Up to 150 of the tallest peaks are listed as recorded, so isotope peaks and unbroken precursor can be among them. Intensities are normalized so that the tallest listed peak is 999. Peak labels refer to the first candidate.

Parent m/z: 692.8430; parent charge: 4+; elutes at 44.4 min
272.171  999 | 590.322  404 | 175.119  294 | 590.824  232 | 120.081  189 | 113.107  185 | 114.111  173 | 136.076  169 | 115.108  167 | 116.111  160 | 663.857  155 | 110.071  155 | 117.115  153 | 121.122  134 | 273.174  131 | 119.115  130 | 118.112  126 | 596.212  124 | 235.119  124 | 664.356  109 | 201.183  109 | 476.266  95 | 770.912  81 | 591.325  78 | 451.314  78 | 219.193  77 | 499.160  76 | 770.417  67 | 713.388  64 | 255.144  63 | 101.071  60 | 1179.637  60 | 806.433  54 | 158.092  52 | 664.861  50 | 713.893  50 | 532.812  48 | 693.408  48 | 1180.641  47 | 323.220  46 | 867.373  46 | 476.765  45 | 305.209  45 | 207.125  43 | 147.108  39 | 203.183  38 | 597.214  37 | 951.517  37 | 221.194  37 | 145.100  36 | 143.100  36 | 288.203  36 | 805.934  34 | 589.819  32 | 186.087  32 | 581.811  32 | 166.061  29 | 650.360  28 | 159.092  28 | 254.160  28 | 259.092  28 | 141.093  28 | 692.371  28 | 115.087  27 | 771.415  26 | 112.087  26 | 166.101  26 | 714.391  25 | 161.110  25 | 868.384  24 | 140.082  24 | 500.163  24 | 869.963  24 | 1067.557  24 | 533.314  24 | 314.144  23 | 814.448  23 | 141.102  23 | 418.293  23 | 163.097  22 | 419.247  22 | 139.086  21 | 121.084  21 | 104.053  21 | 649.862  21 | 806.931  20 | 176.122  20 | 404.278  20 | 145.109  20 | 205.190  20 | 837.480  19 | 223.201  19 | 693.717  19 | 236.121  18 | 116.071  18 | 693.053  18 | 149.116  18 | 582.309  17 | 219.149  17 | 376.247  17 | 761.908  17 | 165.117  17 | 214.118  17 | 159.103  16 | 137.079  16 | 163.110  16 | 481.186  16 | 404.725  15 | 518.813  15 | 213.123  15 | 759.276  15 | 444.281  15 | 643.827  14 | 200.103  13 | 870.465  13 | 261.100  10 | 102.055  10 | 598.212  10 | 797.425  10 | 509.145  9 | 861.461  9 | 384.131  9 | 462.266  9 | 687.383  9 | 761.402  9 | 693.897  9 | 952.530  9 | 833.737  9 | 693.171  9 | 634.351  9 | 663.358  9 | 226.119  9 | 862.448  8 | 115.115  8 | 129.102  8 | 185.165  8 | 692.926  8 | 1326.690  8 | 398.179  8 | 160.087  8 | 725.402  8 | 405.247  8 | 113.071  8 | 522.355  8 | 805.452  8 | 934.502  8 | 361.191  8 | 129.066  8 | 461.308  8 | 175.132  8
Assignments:
ion	m/z
y1+ +R	175.119
y2+ +P	272.171
y7+	867.373
b1+ +[iTRAQ8plex]-R	461.308
b4+ +FTQ	837.480
b4++	419.247
b5+ +N	951.517
b5++	476.266
b6++ +L	532.812
b7+ +D	1179.637
b7++	590.322
b8+ +F	1326.690
b8++	663.857
b9++ +V	713.388
b10++ +N	770.417
b11++ +A	805.934
b12++ +Q	869.963
y1-NH3+	158.092
y2-H2O+	254.160
y2-NH3+	255.144
b5-NH3+	934.502
b7-NH3++	581.811
b10-H2O++	761.402
b10-NH3++	761.908
b11-NH3++	797.425
b12-NH3++	861.461
int. NA	186.087
int. AQ	200.103
int. PH-CO	207.125
int. VN	214.118
int. PH	235.119
int. NAQ	314.144
int. HMD	384.131
int. YPH	398.179
int. PHMD	481.186
int. HMDD	499.160
int. PHMDD	596.212
imm(Q)	101.071
imm(M)	104.053
imm(H)	110.071
imm(R-NH3)	112.087
imm(Y)	136.076
whole tag	305.209
tag reporter	113.107
tag reporter	114.111
tag reporter	115.108
tag reporter	115.115
tag reporter	116.111
tag reporter	117.115
tag reporter	118.112
tag reporter	119.115
tag reporter	121.122
imm(Y) iso1	137.079
y1+ iso1	176.122
int. PH iso1	236.121
y2+ iso1	273.174
b5++ iso1	476.765
int. HMDD iso1	500.163
b6++ iso1	533.314
b7-NH3++ iso1	582.309
b7++ iso1	590.824
b7++ iso2	591.325
int. PHMDD iso1	597.214
b8++ iso1	664.356
b8++ iso2	664.861
b9++ iso1	713.893
b9++ iso2	714.391
b10++ iso1	770.912
b10++ iso2	771.415
b11++ iso1	806.433
b11++ iso2	806.931
y7+ iso1	868.384
b12++ iso1	870.465
b7+ iso1	1180.641
Putative peptide: [iTRAQ8plex]-RFTQNLDFVNAQYPHMDDPR [very high]
Modified residues: an iTRAQ 8-plex tag on the N-terminus
Elemental formula: C115[13C]7H182N35[15N]O36S
Precursor error: -0.5 ppm
Explained intensity: 77%
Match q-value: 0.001
Observed mass: 2767.343 Da
Residues the ladder does not order: F2-Q4, P14-D18

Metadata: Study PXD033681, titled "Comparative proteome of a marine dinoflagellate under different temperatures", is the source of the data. The sample material stems from Prorocentrum donghaiense. Conditions of this sample: material: cells; medium: K medium in filtered seawater (30 psu); itraq mix: 19, 22, 25 and 28 °C, two biological replicates each. The enzyme used for digestion was trypsin. Instrument used: Q Exactive. Fragmentation used: HCD.